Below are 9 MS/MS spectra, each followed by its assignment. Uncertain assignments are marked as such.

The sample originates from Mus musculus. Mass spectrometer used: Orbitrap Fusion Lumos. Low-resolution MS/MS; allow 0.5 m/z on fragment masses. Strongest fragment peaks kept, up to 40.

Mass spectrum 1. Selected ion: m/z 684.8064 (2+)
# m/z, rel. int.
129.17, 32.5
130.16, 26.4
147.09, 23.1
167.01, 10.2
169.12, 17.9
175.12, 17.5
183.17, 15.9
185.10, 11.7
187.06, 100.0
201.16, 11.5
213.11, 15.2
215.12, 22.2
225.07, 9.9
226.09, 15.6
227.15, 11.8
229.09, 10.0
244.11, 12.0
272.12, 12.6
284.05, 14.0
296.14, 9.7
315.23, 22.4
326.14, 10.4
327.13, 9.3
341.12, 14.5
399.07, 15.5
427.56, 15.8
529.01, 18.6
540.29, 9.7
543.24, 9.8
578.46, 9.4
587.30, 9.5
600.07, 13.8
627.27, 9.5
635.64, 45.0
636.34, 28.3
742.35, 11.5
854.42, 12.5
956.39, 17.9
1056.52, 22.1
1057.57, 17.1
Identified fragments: none
Best match: none found

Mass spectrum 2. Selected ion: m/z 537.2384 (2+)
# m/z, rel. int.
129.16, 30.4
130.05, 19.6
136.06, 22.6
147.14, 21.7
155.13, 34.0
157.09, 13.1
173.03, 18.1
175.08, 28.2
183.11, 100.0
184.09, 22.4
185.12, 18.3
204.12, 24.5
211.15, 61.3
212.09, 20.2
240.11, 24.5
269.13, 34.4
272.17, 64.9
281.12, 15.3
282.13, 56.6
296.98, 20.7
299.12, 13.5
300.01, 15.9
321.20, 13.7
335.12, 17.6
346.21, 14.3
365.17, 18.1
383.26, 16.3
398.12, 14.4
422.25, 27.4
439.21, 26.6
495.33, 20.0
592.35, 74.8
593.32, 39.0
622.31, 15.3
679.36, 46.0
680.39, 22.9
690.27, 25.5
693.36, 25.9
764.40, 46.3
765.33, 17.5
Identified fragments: 129.16 is y1-H2O, 147.14 is y1, 204.12 is y2, 282.13 is b3, 335.12 is y3, 422.25 is y4, 622.31 is y6, 679.36 is y7, 680.39 is y7 isotope
Best match: GGS(ph)LGSLSMGK
Confidence in the match: 99%
Molecular formula: C40H73N12O18PS; Intensity explained: 23%; Species: Mus musculus

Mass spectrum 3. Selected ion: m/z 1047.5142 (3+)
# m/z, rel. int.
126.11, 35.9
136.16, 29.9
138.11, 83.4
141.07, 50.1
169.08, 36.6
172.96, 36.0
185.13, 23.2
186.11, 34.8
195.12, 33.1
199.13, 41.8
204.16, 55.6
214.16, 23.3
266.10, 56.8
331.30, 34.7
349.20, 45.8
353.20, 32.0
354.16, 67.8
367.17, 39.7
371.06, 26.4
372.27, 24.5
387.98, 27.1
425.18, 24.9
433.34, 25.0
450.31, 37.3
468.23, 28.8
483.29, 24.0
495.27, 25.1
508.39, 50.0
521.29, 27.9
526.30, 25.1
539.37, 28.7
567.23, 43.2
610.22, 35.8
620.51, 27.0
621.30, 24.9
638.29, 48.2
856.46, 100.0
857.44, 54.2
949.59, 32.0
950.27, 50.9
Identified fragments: none
Best match: none found

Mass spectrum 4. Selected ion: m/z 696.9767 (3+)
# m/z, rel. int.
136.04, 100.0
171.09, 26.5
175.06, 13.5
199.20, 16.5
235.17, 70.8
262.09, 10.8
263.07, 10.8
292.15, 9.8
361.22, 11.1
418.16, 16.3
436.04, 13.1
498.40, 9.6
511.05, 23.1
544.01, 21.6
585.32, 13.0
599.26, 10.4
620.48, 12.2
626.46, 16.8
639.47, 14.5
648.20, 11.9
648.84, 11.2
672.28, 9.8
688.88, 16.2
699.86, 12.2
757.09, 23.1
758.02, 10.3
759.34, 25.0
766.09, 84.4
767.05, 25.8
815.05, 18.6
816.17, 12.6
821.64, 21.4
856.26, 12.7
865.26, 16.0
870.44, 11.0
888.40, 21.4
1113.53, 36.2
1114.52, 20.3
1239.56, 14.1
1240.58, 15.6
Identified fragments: 136.04 is imm Y, 175.06 is y1, 235.17 is a2, 262.09 is y2, 361.22 is y3, 498.40 is y4, 585.32 is y5, 620.48 is y12-H3PO4 2+, 672.28 is y6, 688.88 is y13-H3PO4 2+, 759.34 is y7, 766.09 is y15-H3PO4 2+ or y14 2+, 815.05 is y15 2+, 870.44 is y8-H2O, 888.40 is y8, 1113.53 is y10, 1114.52 is y10 isotope, 1239.56 is y12-H3PO4
Best match: VYPTPGHGS(ph)PQESSSHVSR
Confidence in the match: 99%
Molecular formula: C85H130N27O33P; Intensity explained: 59%; Species: Mus musculus

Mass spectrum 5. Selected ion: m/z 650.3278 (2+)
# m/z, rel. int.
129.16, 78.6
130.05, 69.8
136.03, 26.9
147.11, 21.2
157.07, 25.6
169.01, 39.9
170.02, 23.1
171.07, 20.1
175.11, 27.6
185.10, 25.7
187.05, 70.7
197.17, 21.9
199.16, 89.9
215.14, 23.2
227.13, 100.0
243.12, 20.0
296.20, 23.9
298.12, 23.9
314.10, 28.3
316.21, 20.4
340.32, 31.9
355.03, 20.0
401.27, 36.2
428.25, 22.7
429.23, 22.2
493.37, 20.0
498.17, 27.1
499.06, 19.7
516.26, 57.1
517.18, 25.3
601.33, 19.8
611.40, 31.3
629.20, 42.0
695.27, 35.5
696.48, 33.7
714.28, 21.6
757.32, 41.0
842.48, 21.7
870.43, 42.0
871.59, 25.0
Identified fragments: 129.16 is y1-H2O, 147.11 is y1, 296.20 is y2-H2O, 314.10 is y2 or b3-H2O, 428.25 is y4, 516.26 is y5-H3PO4, 517.18 is y5-H3PO4 isotope, 601.33 is precursor-H3PO4 2+, 629.20 is y6-H3PO4, 757.32 is y7-H3PO4, 870.43 is y8-H3PO4, 871.59 is y8-H3PO4 isotope
Best match: FSPLKIWGGS(ph)K
Confidence in the match: 95%
Molecular formula: C59H91N14O17P; Intensity explained: 31%

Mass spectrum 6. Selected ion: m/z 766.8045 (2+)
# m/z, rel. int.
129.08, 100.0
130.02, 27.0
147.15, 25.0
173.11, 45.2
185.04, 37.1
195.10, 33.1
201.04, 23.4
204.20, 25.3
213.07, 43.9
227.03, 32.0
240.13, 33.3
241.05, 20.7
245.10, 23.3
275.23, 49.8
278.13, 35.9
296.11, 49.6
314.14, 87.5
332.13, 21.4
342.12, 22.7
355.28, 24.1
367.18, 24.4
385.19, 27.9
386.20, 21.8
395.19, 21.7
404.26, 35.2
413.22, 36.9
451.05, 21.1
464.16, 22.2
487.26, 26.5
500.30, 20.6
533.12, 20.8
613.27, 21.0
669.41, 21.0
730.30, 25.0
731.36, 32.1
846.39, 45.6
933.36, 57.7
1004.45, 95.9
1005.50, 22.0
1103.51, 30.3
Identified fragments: 129.08 is y1-H2O, 147.15 is y1, 204.20 is y2, 213.07 is b2-H2O, 275.23 is y3, 314.14 is b3-H2O, 332.13 is b3, 404.26 is y4, 413.22 is b4-H2O, 533.12 is y5, 731.36 is y7-H3PO4, 846.39 is y8-H3PO4, 933.36 is y9-H3PO4, 1004.45 is y10-H3PO4, 1005.50 is y10-H3PO4 isotope, 1103.51 is y11-H3PO4
Best match: ETTVASDS(ph)EEEAGK
Confidence in the match: 90%
Not ruled out: ETTVAS(ph)DSEEEAGK (10%)
Molecular formula: C57H94N15O32P; Intensity explained: 52%; Species: Mus musculus

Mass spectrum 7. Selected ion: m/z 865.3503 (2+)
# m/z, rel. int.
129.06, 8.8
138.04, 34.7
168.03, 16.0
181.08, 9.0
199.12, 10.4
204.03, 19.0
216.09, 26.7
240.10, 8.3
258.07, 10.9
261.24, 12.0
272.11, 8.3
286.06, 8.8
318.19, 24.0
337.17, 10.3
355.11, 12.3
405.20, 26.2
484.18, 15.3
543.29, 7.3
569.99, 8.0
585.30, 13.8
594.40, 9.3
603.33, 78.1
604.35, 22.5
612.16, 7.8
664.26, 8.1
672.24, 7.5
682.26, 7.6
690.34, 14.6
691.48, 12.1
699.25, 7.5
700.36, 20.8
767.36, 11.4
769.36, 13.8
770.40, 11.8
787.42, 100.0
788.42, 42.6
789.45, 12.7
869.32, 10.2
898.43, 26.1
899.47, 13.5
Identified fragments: 129.06 is y1-H2O, 199.12 is b2-NH3, 204.03 is y2, 216.09 is b2, 261.24 is y3, 286.06 is b3-NH3, 318.19 is y4, 405.20 is y5, 585.30 is y7-H2O, 603.33 is y7, 604.35 is y7 isotope, 672.24 is y8-H2O, 690.34 is y8, 769.36 is y9-H2O, 787.42 is y9, 788.42 is y9 isotope, 898.43 is y10-NH3, 899.47 is y10-NH3 isotope
Best match: SQSSDT(ph)EQPSPTSGGGK
Confidence in the match: 60%
Not ruled out: SQSS(ph)DTEQPSPTSGGGK (20%); SQS(ph)SDTEQPSPTSGGGK (15%)
Species: Mus musculus

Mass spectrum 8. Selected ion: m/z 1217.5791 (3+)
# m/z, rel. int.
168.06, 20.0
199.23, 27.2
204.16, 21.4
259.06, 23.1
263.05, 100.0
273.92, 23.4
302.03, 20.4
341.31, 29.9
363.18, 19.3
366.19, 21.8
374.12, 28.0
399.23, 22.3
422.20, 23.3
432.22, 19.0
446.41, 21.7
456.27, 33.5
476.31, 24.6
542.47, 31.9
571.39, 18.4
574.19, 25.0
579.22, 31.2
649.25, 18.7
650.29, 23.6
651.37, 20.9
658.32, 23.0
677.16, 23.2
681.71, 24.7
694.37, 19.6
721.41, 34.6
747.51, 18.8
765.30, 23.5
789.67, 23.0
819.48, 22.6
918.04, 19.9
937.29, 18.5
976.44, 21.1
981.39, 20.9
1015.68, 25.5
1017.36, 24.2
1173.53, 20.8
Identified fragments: none
Best match: unknown

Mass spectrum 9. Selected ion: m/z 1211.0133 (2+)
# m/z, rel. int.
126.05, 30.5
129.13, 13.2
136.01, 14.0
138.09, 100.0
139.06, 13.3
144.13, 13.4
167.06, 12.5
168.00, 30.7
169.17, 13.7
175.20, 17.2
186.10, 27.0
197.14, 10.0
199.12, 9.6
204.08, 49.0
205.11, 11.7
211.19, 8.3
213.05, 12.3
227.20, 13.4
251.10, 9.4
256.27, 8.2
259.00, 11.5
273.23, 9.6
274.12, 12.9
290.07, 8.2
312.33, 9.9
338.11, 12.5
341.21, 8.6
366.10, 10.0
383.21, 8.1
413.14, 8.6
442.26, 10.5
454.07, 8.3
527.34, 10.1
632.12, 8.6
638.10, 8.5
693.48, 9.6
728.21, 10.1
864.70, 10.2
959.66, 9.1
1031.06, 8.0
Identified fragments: none
Best match: no confident match